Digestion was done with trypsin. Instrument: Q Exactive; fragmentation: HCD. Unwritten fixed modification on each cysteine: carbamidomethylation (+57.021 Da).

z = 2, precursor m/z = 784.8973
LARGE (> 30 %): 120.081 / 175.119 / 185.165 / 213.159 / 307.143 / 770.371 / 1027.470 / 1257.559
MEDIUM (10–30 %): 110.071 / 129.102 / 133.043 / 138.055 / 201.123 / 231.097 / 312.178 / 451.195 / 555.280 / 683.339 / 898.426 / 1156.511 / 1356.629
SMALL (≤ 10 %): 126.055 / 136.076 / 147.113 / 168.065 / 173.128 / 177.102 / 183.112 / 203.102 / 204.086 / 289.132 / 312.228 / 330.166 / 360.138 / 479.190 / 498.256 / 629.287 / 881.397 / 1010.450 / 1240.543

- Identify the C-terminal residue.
  Arginine, R.

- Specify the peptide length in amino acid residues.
  13 amino acid residues.

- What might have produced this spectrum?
    VLVTEEQSQGWHR (99%)

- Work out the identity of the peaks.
  110.071: imm. H
173.128: internal VT-CO
175.119: y1
183.112: internal VT-H2O
185.165: a2
201.123: internal VT
203.102: internal TE-CO
213.159: b2
231.097: internal TE
312.178: y2
312.228: b3
330.166: internal VTE
360.138: internal TEE
498.256: y3
555.280: y4
629.287: y10++
683.339: y5
770.371: y6
881.397: y7-NH3
898.426: y7
1010.450: y8-NH3
1027.470: y8
1156.511: y9
1240.543: y10-NH3
1257.559: y10
1356.629: y11

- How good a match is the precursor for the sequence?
  With a calculated m/z of 784.8944, the error comes to +3.7 ppm.

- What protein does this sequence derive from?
  T-cell antigen CD7 (CD7, P09564), residues 129 to 141.

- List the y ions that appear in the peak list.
  y1, y2, y3, y4, y5, y6, y7, y8, y9, y10 and y11.

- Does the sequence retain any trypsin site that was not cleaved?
  None.